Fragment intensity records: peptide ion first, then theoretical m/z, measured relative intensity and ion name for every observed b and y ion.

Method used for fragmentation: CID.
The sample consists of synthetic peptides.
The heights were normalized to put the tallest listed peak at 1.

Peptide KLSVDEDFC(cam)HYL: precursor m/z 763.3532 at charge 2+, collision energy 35
697.81=1.000 [b11^2]
616.27=0.673 [b10^2]
1094.48=0.302 [b9]
1284.52=0.230 [y10]
787.38=0.191 [b7]
739.32=0.177 [y5]
1231.54=0.171 [b10]
983.39=0.156 [y7]
1098.42=0.142 [y8]
543.31=0.115 [b5]
1397.60=0.108 [y11]
432.22=0.087 [y3]
854.35=0.083 [y6]
934.45=0.071 [b8]
1197.49=0.059 [y9]
592.25=0.053 [y4]
699.31=0.047 [y11^2]
295.17=0.047 [y2]
672.36=0.043 [b6]
428.29=0.026 [b4]
242.19=0.021 [b2]
329.22=0.014 [b3]
547.74=0.009 [b9^2]
599.25=0.007 [y9^2]
467.73=0.004 [b8^2]
492.20=0.002 [y7^2]
1394.60=0.001 [b11]
394.20=0.001 [b7^2]

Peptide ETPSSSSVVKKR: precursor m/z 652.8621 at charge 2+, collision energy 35
537.82=1.000 [y10^2]
588.34=0.158 [y11^2]
1074.63=0.045 [y10]
803.51=0.041 [y7]
431.31=0.034 [y3]
629.45=0.032 [y5]
445.77=0.027 [y8^2]
530.38=0.022 [y4]
890.54=0.019 [y8]
716.48=0.019 [y6]
874.42=0.017 [b9]
489.29=0.013 [y9^2]
303.21=0.012 [y2]
1130.61=0.010 [b11]
231.10=0.008 [b2]
402.26=0.005 [y7^2]
1002.51=0.003 [b10]
502.21=0.003 [b5]
775.35=0.003 [b8]
328.15=0.002 [b3]
358.74=0.001 [y6^2]
415.18=0.001 [b4]

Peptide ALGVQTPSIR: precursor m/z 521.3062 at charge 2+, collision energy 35
701.39=1.000 [y6]
573.34=0.474 [y5]
857.48=0.438 [y8]
472.29=0.403 [y4]
341.22=0.271 [b4]
469.28=0.149 [b5]
242.15=0.135 [b3]
570.32=0.123 [b6]
429.25=0.108 [y8^2]
185.13=0.093 [b2]
351.20=0.073 [y6^2]
485.79=0.068 [y9^2]
800.46=0.050 [y7]
400.73=0.028 [y7^2]
867.49=0.025 [b9]
375.24=0.019 [y3]
175.12=0.017 [y1]
667.38=0.009 [b7]
288.20=0.006 [y2]
754.41=0.002 [b8]
287.17=0.002 [y5^2]
970.57=0.001 [y9]

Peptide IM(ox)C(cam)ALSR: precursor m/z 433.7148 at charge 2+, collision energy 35
606.30=1.000 [y5]
377.17=0.242 [y6^2]
261.13=0.150 [b2]
446.27=0.113 [y4]
753.34=0.102 [y6]
262.15=0.100 [y2]
375.24=0.077 [y3]
421.16=0.056 [b3]
605.28=0.042 [b5]
492.19=0.041 [b4]
175.12=0.017 [y1]
303.66=0.010 [y5^2]
692.31=0.006 [b6]